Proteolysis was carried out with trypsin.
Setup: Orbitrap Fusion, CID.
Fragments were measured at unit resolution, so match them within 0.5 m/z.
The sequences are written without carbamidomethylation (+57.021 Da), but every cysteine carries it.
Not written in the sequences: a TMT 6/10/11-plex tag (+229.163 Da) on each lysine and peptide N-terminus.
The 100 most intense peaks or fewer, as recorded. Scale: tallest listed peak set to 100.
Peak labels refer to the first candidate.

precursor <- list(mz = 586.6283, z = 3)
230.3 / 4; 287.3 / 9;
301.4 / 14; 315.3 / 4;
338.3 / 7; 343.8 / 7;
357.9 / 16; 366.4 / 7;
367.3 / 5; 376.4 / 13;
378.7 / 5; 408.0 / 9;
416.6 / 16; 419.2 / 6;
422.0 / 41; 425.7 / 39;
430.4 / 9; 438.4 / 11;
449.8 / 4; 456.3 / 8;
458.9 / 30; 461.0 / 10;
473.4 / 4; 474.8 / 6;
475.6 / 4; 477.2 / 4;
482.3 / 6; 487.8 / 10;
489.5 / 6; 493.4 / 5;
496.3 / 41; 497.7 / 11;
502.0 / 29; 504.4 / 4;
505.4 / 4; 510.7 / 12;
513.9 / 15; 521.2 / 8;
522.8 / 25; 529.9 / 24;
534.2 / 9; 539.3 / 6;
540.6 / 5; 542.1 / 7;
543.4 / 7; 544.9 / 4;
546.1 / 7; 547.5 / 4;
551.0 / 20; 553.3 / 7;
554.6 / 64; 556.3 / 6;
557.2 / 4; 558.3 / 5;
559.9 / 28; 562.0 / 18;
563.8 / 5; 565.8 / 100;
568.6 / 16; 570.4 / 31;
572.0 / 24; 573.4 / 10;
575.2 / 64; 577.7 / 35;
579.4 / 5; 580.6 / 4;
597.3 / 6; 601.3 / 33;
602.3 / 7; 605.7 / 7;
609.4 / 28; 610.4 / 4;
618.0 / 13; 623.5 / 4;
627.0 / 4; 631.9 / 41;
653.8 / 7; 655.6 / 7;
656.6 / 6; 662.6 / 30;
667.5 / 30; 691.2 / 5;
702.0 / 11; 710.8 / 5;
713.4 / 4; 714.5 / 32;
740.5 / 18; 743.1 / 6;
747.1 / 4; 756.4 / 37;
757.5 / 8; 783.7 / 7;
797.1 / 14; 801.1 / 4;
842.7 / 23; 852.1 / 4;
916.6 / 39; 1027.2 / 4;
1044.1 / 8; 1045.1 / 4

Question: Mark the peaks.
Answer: y2 +YR (338.3); y4 +AS (496.3); y5 +L (609.4); y6 +M[Oxidation] (756.4); y6++ (378.7); y7 +C (916.6); y7++ (458.9); y8++ +Q (522.8); y9++ +L (579.4); b2 +HA (438.4); b3 +Y (601.3); b3++ (301.4); b4 +L (714.5); b4++ (357.9); b5 +Q (842.7); b5++ (422.0); b6++ +C (502.0); b7++ +M[Oxidation] (575.2); b8++ +L (631.9); b9++ +A (667.5); y8-H2O++ (513.9); b10-H2O++ (702.0); a3 (573.4); b3 isotope (602.3); y5 isotope (610.4); y6 isotope (757.5)

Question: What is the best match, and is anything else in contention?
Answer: HAYLQCM[Oxidation]LASYR [almost certain]

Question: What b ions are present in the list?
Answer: b2, b3, b4, b5, b6, b7, b8 and b9.

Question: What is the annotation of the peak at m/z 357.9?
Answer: Ion: b4++. m/z: 357.9. Corresponds to the first 4 residues (HAYL), charge 2+.